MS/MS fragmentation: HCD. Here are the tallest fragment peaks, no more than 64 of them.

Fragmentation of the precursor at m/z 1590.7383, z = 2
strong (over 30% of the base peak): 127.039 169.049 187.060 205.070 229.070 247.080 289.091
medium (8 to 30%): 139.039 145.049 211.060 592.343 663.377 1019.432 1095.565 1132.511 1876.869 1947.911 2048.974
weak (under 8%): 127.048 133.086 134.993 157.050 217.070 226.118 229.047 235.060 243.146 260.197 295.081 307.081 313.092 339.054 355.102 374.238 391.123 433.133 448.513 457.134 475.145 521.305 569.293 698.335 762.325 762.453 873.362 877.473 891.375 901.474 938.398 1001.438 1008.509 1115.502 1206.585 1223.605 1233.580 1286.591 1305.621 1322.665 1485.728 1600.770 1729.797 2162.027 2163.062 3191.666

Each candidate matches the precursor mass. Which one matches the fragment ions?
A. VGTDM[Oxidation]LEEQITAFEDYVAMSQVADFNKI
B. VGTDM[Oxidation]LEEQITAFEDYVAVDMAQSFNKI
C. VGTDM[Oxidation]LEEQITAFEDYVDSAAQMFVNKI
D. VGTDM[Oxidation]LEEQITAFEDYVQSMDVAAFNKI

The answer is VGTDM[Oxidation]LEEQITAFEDYVQSMDVAAFNKI, option D. Matches (b and y ions) = 17 for A, 17 for B, 16 for C and 23 for D.

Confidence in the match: 99%
Assignments:
- 260.197: y2
- 374.238: y3
- 521.305: y4
- 569.293: b6-CH4SO
- 592.343: y5
- 663.377: y6
- 698.335: b7-CH4SO
- 762.325: b7
- 762.453: y7
- 873.362: b8-H2O
- 877.473: y8
- 891.375: b8
- 1001.438: b9-H2O
- 1008.509: y9
- 1019.432: b9
- 1095.565: y10
- 1115.502: b10-NH3
- 1132.511: b10
- 1206.585: y11-NH3
- 1223.605: y11
- 1233.580: b11
- 1286.591: b12-H2O
- 1322.665: y12
- 1485.728: y13
- 1600.770: y14
- 1729.797: y15
- 1876.869: y16
- 1947.911: y17
- 2048.974: y18
- 2162.027: y19